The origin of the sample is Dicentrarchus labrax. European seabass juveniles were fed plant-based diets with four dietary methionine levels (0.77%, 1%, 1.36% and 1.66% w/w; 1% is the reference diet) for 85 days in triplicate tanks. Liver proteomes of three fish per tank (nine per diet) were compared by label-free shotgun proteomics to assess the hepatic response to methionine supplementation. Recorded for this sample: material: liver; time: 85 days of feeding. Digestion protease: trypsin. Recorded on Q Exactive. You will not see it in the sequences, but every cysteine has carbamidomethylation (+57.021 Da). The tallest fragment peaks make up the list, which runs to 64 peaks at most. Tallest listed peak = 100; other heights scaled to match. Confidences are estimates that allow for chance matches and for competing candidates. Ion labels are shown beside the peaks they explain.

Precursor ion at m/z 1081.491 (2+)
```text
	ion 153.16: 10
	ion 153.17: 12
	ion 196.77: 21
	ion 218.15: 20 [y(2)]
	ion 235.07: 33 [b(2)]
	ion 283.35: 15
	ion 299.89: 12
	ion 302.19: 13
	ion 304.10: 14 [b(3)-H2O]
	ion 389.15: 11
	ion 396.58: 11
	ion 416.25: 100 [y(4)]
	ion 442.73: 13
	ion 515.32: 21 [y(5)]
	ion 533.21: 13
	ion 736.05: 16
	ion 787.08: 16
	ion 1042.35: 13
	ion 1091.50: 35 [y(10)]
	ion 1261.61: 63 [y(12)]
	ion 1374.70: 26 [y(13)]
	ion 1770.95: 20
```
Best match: M[Oxidation]SSFGDFIAVSDVCDVPTAK, 0.90
Mods: oxidation on M1
Elemental formula: C93H144N22O33S2
Backbone bonds with an ion: 7 of 19
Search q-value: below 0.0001
Protein match: Bifunctional purine biosynthesis protein ATIC (atic, A0A8C4HZM3)
Residues: 316-335
Organism: Dicentrarchus labrax
Measured neutral mass: 2160.967 Da
Stretches of unproven order: M1-S2, S3-F7, A9-V10, S11-D15, P17-T18, A19-K20